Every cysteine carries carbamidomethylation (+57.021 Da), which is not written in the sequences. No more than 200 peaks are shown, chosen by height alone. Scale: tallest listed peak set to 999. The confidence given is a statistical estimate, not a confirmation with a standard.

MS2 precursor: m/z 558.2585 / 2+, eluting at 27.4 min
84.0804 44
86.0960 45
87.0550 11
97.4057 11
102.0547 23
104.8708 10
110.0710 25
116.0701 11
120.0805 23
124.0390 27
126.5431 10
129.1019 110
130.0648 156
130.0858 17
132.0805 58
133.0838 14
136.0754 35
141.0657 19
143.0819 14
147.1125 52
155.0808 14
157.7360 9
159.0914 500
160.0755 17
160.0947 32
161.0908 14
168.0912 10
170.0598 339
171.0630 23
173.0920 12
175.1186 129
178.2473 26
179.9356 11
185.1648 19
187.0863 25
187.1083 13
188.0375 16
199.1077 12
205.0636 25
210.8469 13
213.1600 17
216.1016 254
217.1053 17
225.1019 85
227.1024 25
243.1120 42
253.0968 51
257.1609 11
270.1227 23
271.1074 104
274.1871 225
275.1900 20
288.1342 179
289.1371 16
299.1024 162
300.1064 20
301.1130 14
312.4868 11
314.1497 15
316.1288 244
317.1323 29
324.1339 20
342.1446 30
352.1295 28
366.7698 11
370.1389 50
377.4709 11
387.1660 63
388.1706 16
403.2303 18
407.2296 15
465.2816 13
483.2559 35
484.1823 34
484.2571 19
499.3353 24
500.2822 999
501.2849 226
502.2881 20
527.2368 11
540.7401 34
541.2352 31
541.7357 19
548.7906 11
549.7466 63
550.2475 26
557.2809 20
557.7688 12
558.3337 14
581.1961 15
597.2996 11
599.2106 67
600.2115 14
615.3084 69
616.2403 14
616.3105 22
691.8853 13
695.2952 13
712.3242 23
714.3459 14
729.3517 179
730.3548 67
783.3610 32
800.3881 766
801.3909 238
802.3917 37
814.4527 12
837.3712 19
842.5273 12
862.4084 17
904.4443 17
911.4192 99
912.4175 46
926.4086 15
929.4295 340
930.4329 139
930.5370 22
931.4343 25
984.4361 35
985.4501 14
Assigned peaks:
* 175.1186 = y1 +R
* 274.1871 = y2 +V
* 403.2303 = y3 +E
* 500.2822 = y4 +P
* 615.3084 = y5 +D
* 729.3517 = y6 +N
* 800.3881 = y7 +A
* 929.4295 = y8 +E
* 316.1288 = b2 +WE
* 387.1660 = b3 +A
* 616.2403 = b5 +ND
* 257.1609 = y2-17
* 483.2559 = y4-17
* 597.2996 = y5-18
* 712.3242 = y6-17
* 783.3610 = y7-17
* 911.4192 = y8-18
* 484.1823 = b4-17
* 599.2106 = b5-17
* 288.1342 = a2
* 549.7466 = p-17^2+
* 199.1077 = internal PE-28
* 227.1024 = internal PE
* 301.1130 = internal AND
* 87.0550 = imm N
* 102.0547 = imm E
* 159.0914 = imm W
* 160.0947 = imm W M+1
* 275.1900 = y2 M+1
* 289.1371 = a2 M+1
* 317.1323 = b2 M+1
* 388.1706 = b3 M+1
* 484.2571 = y4-17 M+1
* 501.2849 = y4 M+1
* 502.2881 = y4 M+2
* 550.2475 = p-17^2+ M+1
* 600.2115 = b5-17 M+1
* 616.3105 = y5 M+1
* 730.3548 = y6 M+1
* 801.3909 = y7 M+1
* 802.3917 = y7 M+2
* 912.4175 = y8-18 M+1
* 930.4329 = y8 M+1
* 931.4343 = y8 M+2
Peptide call: WEANDPEVR, probability 0.99
Mods: none | Theoretical neutral mass: 1114.5043 Da | Precursor mass error: -1.7 ppm | Matched intensity: 66% | Bond coverage: 8 of 8 | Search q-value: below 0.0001 | Residues the ladder does not order: none

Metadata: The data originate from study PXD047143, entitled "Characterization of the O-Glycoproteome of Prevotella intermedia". The biological material was derived from Prevotella intermedia ATCC 25611 = DSM 20706. Proteolytic enzyme: trypsin. Data were collected on Orbitrap Fusion Lumos.